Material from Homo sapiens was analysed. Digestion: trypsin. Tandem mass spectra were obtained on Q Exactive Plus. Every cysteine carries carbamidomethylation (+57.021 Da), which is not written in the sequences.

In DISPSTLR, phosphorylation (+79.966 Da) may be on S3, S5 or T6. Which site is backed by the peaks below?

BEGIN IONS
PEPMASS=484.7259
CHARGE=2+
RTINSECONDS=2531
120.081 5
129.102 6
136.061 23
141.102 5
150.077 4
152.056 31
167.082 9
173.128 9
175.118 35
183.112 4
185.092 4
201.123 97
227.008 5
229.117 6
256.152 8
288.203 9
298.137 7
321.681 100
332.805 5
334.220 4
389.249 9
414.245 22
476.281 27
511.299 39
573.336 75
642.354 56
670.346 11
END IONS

The modification sits at S3, so the peptide is DIS[Phospho]PSTLR. The site that agrees with y4 at 476.281 and y5 at 573.336 is S3 and not S5. With the modification on S3 there is a fit to y3 at 389.249, y4 at 476.281 and y5 at 573.336; with it on T6 there is not.

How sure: secure, 99%
Fragment assignments: {"internal PS-H2O": 167.08, "y1": 175.12, "internal PS": 185.09, "a2": 201.12, "b2": 229.12, "y2": 288.20, "b3-H3PO4": 298.14, "y6-H3PO4^2": 321.68, "y3": 389.25, "y4": 476.28, "y5": 573.34, "y6-H3PO4": 642.35}